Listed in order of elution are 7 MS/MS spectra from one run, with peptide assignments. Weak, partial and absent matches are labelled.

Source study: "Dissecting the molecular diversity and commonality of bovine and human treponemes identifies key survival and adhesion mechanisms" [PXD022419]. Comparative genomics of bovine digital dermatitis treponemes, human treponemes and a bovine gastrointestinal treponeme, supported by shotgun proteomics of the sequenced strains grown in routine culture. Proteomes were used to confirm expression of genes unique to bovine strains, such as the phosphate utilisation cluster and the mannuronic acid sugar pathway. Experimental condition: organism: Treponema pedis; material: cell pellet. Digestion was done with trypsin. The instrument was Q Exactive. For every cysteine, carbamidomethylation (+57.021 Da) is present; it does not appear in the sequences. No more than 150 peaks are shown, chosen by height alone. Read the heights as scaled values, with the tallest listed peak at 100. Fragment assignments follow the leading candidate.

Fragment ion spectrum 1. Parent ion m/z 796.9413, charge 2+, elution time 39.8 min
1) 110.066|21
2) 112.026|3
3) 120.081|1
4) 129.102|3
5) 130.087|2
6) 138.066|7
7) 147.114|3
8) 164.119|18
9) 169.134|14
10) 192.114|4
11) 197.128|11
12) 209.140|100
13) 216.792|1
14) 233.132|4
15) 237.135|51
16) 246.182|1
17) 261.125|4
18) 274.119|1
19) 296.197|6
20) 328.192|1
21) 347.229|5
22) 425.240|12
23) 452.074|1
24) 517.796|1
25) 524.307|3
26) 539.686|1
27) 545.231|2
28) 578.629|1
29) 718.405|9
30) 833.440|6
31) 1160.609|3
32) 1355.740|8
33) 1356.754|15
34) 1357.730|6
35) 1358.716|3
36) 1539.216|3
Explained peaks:
* 147.114 = y1
* 246.182 = y2
* 347.229 = y3
* 718.405 = y7
* 833.440 = y8
* 1160.609 = y11
* 1356.754 = y13
* 237.135 = b2
* 129.102 = y1-H2O
* 130.087 = y1-NH3
* 209.140 = a2
* 169.134 = internal VP-CO
* 197.128 = internal VP
* 296.197 = internal VPV
* 425.240 = internal PVVE
* 524.307 = internal PVVEV
Potential peptides:
#1 HVPVVEVN[Deamidated]GNTVTVK 0.98

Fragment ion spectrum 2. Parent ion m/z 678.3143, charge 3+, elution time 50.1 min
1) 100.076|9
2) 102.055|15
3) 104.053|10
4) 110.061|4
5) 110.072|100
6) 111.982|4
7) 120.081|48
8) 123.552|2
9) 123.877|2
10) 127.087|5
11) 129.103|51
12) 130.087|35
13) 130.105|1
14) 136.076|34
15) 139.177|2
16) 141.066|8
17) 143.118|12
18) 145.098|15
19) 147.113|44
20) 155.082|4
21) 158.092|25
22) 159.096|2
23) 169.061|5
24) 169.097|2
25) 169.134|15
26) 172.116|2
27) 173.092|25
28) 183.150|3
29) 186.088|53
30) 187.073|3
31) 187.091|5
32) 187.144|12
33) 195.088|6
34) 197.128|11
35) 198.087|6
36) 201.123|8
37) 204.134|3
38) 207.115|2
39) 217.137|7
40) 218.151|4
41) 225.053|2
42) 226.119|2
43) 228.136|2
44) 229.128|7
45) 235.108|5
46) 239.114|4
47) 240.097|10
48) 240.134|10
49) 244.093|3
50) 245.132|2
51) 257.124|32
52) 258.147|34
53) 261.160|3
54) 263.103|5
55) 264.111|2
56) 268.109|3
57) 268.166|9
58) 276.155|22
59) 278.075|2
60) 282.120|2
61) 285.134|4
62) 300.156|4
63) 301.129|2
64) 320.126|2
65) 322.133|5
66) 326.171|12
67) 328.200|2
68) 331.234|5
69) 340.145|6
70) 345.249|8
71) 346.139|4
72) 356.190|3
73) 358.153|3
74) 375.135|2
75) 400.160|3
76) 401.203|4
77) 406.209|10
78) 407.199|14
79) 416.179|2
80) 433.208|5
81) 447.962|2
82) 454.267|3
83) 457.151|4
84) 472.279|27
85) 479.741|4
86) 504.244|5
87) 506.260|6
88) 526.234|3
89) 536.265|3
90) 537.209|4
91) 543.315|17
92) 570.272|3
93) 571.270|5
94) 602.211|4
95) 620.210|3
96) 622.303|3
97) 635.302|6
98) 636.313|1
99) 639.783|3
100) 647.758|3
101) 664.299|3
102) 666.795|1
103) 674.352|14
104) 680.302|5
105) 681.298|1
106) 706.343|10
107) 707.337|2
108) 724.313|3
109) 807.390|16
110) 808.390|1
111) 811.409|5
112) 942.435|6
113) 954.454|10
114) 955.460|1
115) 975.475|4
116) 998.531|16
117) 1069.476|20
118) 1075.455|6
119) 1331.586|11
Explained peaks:
* 147.113 = y1
* 276.155 = y2
* 472.279 = y4
* 543.315 = y5
* 674.352 = y6
* 811.409 = y7
* 406.209 = y7++
* 479.741 = y8++
* 622.303 = y11++
* 457.151 = b4
* 620.210 = b5
* 1075.455 = b10
* 680.302 = b12++
* 129.103 = y1-H2O
* 130.087 = y1-NH3
* 258.147 = y2-H2O
* 454.267 = y4-H2O
* 602.211 = b5-H2O
* 169.097 = internal AP
* 169.134 = internal PV-CO
* 195.088 = internal GH
* 197.128 = internal PV
* 228.136 = internal GLG
* 235.108 = internal DF-CO
* 263.103 = internal DF
* 268.166 = internal APV
* 285.134 = internal FH
* 301.129 = internal HY
* 326.171 = internal PVE
* 340.145 = internal HMA
* 358.153 = internal GHY
* 400.160 = internal DFH
* 433.208 = internal GIDF
* 102.055 = imm E
* 104.053 = imm M
* 110.072 = imm H
* 120.081 = imm F
* 136.076 = imm Y
* 130.105 = y1-H2O 13C
Potential peptides:
#1 M[Oxidation]N[Deamidated]GHYGLGIDFHMAPVEK 0.95

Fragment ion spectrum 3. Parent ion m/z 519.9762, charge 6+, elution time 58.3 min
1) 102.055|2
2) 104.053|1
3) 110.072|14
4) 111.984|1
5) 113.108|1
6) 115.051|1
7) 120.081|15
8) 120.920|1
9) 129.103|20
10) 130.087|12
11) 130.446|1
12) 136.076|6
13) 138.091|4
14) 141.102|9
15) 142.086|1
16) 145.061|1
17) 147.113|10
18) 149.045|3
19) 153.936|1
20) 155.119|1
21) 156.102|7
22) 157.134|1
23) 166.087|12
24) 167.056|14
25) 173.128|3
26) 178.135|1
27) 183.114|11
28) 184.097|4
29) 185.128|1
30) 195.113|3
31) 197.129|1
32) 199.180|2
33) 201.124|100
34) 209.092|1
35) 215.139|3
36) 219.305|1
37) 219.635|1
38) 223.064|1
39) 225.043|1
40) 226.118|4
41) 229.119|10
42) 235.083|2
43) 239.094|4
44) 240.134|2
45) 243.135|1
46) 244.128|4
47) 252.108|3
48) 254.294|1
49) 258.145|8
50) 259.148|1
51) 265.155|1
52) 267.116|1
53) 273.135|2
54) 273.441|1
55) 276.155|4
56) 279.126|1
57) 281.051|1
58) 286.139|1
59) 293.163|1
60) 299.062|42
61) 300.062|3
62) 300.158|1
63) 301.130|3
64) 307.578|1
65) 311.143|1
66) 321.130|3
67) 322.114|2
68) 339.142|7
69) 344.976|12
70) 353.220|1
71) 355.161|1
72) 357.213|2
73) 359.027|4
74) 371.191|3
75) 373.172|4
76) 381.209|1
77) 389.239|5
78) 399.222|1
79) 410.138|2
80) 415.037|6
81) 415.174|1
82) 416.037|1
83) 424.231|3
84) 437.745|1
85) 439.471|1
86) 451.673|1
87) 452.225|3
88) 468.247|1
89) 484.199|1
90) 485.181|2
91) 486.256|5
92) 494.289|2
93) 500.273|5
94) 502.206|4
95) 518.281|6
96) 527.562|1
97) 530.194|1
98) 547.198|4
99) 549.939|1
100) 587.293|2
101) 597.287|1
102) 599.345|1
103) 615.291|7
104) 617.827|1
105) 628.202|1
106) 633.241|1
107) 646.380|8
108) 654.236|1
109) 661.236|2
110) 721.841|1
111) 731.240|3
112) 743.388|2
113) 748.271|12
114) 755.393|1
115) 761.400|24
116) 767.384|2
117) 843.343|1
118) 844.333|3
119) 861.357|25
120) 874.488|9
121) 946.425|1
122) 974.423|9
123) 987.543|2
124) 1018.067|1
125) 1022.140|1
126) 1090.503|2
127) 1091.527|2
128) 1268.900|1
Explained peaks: none
Potential peptides: no reliable match

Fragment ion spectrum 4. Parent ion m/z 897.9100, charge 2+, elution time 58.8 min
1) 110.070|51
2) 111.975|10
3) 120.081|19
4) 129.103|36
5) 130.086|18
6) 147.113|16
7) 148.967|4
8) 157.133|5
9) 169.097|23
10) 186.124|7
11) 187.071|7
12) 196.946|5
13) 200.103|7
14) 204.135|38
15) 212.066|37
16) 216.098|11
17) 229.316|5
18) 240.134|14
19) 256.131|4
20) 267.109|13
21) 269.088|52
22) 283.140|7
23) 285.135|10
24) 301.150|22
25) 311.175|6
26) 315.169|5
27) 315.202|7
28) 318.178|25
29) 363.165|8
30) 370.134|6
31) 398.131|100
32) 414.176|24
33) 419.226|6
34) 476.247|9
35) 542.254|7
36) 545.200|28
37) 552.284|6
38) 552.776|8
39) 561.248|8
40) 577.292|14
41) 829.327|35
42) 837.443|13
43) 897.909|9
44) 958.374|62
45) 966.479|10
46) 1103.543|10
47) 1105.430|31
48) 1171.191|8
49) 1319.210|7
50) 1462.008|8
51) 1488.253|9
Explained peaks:
* 147.113 = y1
* 204.135 = y2
* 318.178 = y3
* 419.226 = y4
* 476.247 = y5
* 577.292 = y6
* 837.443 = y8
* 966.479 = y9
* 1103.543 = y10
* 552.284 = y10++
* 212.066 = b2
* 269.088 = b3
* 398.131 = b4
* 545.200 = b5
* 829.327 = b7
* 958.374 = b8
* 1105.430 = b9
* 129.103 = y1-H2O
* 130.086 = y1-NH3
* 186.124 = y2-H2O
* 301.150 = y3-NH3
* 370.134 = a4
* 897.909 = p++
* 187.071 = internal GE
* 216.098 = internal TN
* 267.109 = internal HE
* 285.135 = internal FH
* 414.176 = internal FHE
* 561.248 = internal EFFH
* 110.070 = imm H
* 120.081 = imm F
Potential peptides:
#1 N[Ammonia-loss]NGEFFHEFITGTNGK 0.35
#2 NN[Ammonia-loss]GEFFHEFITGTNGK 0.35
Localization is not certain.

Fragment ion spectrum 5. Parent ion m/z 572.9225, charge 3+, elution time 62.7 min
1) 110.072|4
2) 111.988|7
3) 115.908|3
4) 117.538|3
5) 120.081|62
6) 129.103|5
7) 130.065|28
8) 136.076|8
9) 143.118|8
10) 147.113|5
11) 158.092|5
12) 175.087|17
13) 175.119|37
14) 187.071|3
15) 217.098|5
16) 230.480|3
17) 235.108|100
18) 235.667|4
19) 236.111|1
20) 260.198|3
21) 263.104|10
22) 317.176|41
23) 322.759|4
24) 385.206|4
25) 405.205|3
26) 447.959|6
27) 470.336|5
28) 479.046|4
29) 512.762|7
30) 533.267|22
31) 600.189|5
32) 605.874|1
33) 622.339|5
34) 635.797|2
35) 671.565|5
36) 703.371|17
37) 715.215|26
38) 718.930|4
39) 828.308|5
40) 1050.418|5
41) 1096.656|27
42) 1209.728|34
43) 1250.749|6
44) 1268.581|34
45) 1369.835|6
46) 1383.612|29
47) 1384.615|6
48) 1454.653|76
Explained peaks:
* 175.119 = y1
* 405.205 = y3
* 533.267 = y4
* 703.371 = y6
* 1268.581 = y10
* 1383.612 = y11
* 1454.653 = y12
* 263.104 = b2
* 600.189 = b5
* 715.215 = b6
* 828.308 = b7
* 158.092 = y1-NH3
* 235.108 = a2
* 187.071 = internal AD
* 120.081 = imm F
* 236.111 = a2 13C
* 1384.615 = y11 13C
Potential peptides:
#1 DFADEDIWGIQTER and a sodium ion in place of a proton (+21.982 Da), position not fixed by the fragments 0.90

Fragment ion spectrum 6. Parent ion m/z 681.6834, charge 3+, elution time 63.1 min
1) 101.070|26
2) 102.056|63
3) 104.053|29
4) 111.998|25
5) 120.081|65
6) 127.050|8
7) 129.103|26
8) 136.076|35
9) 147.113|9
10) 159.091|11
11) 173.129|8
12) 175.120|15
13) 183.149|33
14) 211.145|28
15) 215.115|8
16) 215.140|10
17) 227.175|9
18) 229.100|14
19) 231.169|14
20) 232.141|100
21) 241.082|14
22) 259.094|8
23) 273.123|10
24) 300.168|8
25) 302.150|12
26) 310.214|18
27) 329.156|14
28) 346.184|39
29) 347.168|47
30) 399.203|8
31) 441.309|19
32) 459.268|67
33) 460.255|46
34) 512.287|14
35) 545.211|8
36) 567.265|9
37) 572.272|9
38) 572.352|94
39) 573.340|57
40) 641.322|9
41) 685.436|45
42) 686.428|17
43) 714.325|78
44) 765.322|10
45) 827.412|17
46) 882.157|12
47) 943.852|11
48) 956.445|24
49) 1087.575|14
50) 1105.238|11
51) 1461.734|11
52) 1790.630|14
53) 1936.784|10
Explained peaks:
* 175.120 = y1
* 232.141 = y2
* 347.168 = y3
* 460.255 = y4
* 573.340 = y5
* 686.428 = y6
* 1087.575 = y10
* 229.100 = b2
* 567.265 = b6
* 714.325 = b7
* 827.412 = b8
* 956.445 = b9
* 215.115 = y2-NH3
* 329.156 = y3-H2O
* 227.175 = internal II
* 241.082 = internal EE-H2O
* 259.094 = internal EE
* 302.150 = internal PGF
* 399.203 = internal PPGF
* 512.287 = internal PPGFI
* 101.070 = imm Q
* 102.056 = imm E
* 104.053 = imm M
* 120.081 = imm F
Potential peptides:
#1 MPSPPGFIEEGSQIIIN[Deamidated]GR 0.40
#2 MPSPPGFIEEGSQ[Deamidated]IIINGR 0.40
#3 MPSPPGFIEEGSQIIINGR with an M+1 precursor 0.10
Deamidation and a 13C precursor both add about 1 Da.

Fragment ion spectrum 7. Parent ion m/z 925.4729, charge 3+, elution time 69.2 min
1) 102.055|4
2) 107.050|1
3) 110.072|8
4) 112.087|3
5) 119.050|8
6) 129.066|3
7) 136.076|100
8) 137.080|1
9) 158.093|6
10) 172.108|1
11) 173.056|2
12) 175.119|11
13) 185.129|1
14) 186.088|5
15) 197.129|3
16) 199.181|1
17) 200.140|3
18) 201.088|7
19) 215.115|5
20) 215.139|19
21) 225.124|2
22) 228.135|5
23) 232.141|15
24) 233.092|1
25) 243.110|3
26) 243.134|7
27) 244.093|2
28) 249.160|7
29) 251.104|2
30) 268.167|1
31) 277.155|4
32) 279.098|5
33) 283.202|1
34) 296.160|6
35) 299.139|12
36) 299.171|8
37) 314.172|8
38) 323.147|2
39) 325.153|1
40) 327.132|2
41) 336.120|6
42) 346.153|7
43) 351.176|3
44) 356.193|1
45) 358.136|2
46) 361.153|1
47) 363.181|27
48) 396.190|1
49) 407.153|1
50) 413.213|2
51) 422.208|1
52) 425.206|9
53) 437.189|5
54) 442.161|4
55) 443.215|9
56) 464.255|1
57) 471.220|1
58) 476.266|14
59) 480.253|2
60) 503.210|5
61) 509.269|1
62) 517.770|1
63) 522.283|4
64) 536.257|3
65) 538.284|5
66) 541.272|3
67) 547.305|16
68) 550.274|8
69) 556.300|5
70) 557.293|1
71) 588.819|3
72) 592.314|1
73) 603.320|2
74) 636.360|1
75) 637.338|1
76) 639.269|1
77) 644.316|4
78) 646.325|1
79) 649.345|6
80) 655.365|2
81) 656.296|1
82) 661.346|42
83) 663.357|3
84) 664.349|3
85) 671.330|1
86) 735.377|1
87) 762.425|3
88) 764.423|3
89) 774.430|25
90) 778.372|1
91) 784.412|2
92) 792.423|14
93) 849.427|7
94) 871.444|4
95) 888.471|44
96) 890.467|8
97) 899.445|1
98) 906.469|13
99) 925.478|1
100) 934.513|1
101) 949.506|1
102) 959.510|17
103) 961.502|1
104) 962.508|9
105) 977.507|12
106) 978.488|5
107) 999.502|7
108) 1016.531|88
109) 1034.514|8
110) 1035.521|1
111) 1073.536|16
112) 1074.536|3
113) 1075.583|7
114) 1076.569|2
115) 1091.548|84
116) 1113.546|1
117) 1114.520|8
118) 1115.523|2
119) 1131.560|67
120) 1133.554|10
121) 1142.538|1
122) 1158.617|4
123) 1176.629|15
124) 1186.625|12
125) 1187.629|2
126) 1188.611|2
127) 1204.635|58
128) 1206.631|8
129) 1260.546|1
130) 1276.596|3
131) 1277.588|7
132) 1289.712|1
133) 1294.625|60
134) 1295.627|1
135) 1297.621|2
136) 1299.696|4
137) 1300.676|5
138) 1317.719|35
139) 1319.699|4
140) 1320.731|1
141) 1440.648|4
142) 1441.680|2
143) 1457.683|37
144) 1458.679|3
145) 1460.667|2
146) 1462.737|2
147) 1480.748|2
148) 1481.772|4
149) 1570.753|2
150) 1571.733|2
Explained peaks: none
Potential peptides: none found